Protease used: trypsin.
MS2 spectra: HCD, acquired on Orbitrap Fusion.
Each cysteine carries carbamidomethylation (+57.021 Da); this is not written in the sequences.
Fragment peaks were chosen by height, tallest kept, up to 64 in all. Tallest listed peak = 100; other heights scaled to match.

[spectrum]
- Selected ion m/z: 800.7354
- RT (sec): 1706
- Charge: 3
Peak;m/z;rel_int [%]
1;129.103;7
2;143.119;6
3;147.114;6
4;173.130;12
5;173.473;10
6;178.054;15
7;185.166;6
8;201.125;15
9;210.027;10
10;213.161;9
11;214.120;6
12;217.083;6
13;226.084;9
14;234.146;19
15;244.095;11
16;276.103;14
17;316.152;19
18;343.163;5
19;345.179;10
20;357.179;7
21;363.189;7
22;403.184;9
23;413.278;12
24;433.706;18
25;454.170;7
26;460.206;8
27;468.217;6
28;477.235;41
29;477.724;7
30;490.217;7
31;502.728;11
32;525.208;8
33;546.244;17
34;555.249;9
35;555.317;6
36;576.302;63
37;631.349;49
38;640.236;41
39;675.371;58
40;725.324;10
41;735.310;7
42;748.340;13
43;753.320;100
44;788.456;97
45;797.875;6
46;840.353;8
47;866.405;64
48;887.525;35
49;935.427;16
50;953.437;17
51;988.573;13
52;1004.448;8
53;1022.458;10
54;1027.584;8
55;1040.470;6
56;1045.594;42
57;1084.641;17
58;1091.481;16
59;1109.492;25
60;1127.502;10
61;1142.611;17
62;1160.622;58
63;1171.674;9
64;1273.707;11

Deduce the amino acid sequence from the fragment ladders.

Since the precursor at m/z 800.7354 has charge 3+, its neutral mass is 2399.184 Da.

y series, C-terminal end first, starting from the mass of water plus a proton (19.018):
y1 147.114: +128.096 = K
y2 234.146: +87.032 = S
y3 363.189: +129.043 = E
y4 477.235: +114.046 = N
y5 576.302: +99.067 = V
y6 675.371: +99.069 = V
y7 788.456: +113.085 = L/I
y8 887.525: +99.069 = V
y9 988.573: +101.048 = T
y10 1045.594: +57.021 = G
y11 1160.622: +115.028 = D
y12 1273.707: +113.085 = L/I
Remainder from the last y ion to MH+: 1126.48 = residues not identified by this step

Reading the b ions from the N-terminus, with a proton (1.007) as the start:
b ion 454.170: +453.163 = residues not identified by this step
b ion 525.208: +71.038 = A
b ion 640.236: +115.028 = D
b ion 753.320: +113.084 = L/I
b ion 866.405: +113.085 = L/I
b ion 953.437: +87.032 = S
b ion 1040.470: +87.033 = S
b ion 1127.502: +87.032 = S

Reading, N- to C-terminus: [453.163 Da]ADLLSSSLDGTVLVVNESK (unresolved stretches are given as masses). L stands for leucine or isoleucine, which have the same mass.

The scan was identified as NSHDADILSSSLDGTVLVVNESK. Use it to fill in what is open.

NSHD accounts for the 453.163 gap (calc. 453.161).
Peptide mass: 2399.182 Da (calculated).

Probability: 99%
Fragment annotation: y1-H2O (129.103); y1 (147.114); int(LS-CO) (173.130); int(VL-CO) (185.166); int(LS) (201.125); int(VL) (213.161); int(VN) (214.120); int(ES) (217.083); int(NE-H2O) (226.084); y2 (234.146); int(NE) (244.095); int(SLD) (316.152); int(VNE) (343.163); y3-H2O (345.179); y3 (363.189); int(SSLD) (403.184); int(TVLV) (413.278); b8²⁺ (433.706); b4 (454.170); y4-NH3 (460.206); b9-H2O²⁺ (468.217); y4 (477.235); b5 (525.208); b11-H2O²⁺ (555.249); y5 (576.302); b6 (640.236); y6 (675.371); a7 (725.324); b7-H2O (735.310); b15-H2O²⁺ (748.340); b7 (753.320); y7 (788.456); b16-H2O²⁺ (797.875); b8 (866.405); y8 (887.525); b9-H2O (935.427); b9 (953.437); y9 (988.573); b10-H2O (1022.458); y10-H2O (1027.584); b10 (1040.470); y10 (1045.594); b11-H2O (1109.492); b11 (1127.502); y11-H2O (1142.611); y11 (1160.622); y12 (1273.707)